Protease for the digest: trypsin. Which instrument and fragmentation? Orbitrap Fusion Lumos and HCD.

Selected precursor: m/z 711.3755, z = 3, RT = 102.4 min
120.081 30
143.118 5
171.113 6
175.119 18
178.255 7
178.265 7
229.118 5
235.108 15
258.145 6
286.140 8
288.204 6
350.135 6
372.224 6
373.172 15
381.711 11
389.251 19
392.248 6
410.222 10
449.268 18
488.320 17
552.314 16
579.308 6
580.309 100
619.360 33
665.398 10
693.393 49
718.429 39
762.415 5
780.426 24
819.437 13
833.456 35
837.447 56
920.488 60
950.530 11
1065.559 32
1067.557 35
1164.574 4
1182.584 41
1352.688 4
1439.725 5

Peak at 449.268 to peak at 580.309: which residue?
The match is methionine (M): gap 131.041, residue mass 131.040.

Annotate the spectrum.
175.119 y1; 288.204 y2; 389.251 y3; 488.320 y4; 619.360 y5; 718.429 y6; 833.456 y7; 920.488 y8; 1067.557 y9; 1182.584 y10; 1352.688 y12; 1439.725 y13; 392.248 b1; 449.268 b2; 580.309 b3; 693.393 b4; 780.426 b5; 837.447 b6; 950.530 b7; 1065.559 b8; 372.224 y3-NH3; 1164.574 y10-H2O; 762.415 b5-H2O; 819.437 b6-H2O; 552.314 a3; 665.398 a4; 143.118 internal-GL-CO; 171.113 internal-GL; 229.118 internal-LD; 235.108 internal-FS; 258.145 internal-ISG; 286.140 internal-GLD; 350.135 internal-DFS; 373.172 internal-SGLD; 120.081 immonium F

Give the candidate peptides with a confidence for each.
1. (tmtpro)-SGMISGLDFSDVMVTIR (confidence 0.99)

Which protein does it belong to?
Electrogenic aspartate/glutamate antiporter SLC25A12, mitochondrial (Slc25a12, Q8BH59), residues 174 to 190.

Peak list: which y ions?
y1, y2, y3, y4, y5, y6, y7, y8, y9, y10, y12 and y13.